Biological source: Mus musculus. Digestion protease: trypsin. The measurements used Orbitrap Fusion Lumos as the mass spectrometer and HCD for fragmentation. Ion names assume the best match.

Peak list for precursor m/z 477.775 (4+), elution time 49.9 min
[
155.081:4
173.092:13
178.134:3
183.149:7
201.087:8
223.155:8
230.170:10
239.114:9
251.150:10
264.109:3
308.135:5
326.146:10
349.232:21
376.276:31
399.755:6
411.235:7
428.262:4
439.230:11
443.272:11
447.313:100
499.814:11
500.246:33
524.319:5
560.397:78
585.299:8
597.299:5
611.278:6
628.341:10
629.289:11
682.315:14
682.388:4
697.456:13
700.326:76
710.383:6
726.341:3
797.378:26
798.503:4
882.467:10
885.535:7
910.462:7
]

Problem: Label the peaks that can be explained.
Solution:
173.09,a2
201.09,b2
223.16,int. HL-CO
230.17,tag ion
239.11,int. TH
251.15,int. HL
308.14,int. STH-H2O
326.15,int. STH
349.23,y4++
376.28,y1
399.76,y5++
439.23,int. ISTH
443.27,y6++
447.31,y2
499.81,y7++
500.25,int. LRDD
560.40,y3
585.30,b5
682.32,b6-H2O
697.46,y4
700.33,b6
797.38,b7
798.50,y5
882.47,a8
885.54,y6
910.46,b8

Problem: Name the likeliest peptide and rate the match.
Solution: AELRDDPIISTHLAK(+229.16) (0.99)

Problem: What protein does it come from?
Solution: 26S proteasome non-ATPase regulatory subunit 11 (Psmd11, Q8BG32), residues 311 to 325.